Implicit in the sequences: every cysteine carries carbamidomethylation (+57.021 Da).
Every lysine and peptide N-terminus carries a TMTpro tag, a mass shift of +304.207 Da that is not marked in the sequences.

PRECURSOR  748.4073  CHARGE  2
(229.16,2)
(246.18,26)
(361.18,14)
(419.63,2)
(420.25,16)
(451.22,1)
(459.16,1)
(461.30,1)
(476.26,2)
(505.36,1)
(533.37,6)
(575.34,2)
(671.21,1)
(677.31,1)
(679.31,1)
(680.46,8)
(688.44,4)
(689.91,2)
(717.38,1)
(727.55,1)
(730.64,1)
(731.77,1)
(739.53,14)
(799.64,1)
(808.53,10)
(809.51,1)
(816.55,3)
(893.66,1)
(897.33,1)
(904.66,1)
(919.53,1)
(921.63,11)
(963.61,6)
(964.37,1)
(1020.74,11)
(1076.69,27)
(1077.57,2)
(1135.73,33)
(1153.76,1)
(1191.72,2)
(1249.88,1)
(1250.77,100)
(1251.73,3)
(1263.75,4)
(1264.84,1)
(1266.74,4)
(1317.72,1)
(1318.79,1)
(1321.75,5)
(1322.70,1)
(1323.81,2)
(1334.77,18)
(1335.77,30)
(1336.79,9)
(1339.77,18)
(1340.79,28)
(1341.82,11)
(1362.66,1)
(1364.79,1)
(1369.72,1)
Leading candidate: DLFQLVDDAR
Est. probability: 99%
Runners-up: none close
Modified residues: only the fixed ones; Monoisotopic mass: 1494.8003 Da; Mass error: -0.2 ppm; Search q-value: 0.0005; From protein: 5'-3' exonuclease (DEJ46_31940, A0A5P2B1Z6); Measured neutral mass: 1494.800 Da; Residues the ladder does not order: none
Matched peaks:
m/z 1250.77: b8
m/z 1135.73: b7
m/z 1076.69: y9
m/z 246.18: y2
m/z 420.25: b1
m/z 361.18: y3
m/z 739.53: precursor-18^2+
m/z 1020.74: b6
m/z 921.63: b5
m/z 808.53: b4
m/z 680.46: b3
m/z 963.61: y8
m/z 533.37: b2
m/z 1321.75: b9
m/z 688.44: y6
m/z 816.55: y7
m/z 1251.73: b8 13C
m/z 476.26: y4
m/z 575.34: y5
m/z 1077.57: y9 13C
m/z 1322.70: b9 13C
m/z 809.51: b4 13C

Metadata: This sample is of Streptomyces venezuelae origin. Mycelium from 5-day agar colonies lysed (SDS, French press, boiling), methanol/chloroform precipitated, trypsin digested, TMT16plex (12 channels) labelled, pooled, high-pH reversed-phase fractionated, analysed on Orbitrap Eclipse with RTS. Experimental condition: strain: NRRL B-65442; material: mycelium from agar colonies; time: 5 days; mixed channels: wild type and mtrA deletion, each on MYM agar and R2YE agar; genome: NZ_CP018074.1. Protein cleavage by trypsin. MS2 spectra: CID, acquired on Orbitrap Eclipse. MS2 resolution: low (0.5 m/z tolerance).